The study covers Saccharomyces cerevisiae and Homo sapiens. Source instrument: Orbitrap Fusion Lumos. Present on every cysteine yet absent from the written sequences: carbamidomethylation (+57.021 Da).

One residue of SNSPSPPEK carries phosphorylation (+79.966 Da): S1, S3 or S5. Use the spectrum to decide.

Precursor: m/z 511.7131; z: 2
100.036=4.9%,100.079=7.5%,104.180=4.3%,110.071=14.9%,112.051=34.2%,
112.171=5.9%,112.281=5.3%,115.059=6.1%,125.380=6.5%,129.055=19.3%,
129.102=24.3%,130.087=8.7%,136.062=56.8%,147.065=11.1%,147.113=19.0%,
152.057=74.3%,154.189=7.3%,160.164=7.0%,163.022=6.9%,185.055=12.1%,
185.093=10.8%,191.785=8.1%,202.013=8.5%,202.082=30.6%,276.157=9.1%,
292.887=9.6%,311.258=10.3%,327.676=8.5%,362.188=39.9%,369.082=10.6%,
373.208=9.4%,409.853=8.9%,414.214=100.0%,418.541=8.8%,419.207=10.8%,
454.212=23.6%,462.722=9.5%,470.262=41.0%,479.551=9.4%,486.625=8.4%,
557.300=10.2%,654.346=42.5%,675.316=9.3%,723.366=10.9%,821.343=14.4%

The fragment evidence, b2+ at 202.082 and y7+ at 821.343, agrees with S3 but not with S1. S3 fits y6++ at 327.676, b3+ at 369.082 and y6+ at 654.346; the alternative, S5, fails to. It sits on S3: SNS(ph)PSPPEK.

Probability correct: 99%
Assignments: 654.35 = y6+; 470.26 = y4+; 362.19 = y7-H3PO4++; 202.08 = b2+; 129.10 = y1-H2O+; 147.11 = y1+; 821.34 = y7+; 185.06 = b2-NH3+; 723.37 = y7-H3PO4+; 419.21 = y8-H3PO4++; 369.08 = b3+; 462.72 = p-H3PO4++; 373.21 = y3+; 276.16 = y2+; 130.09 = y1-NH3+; 327.68 = y6++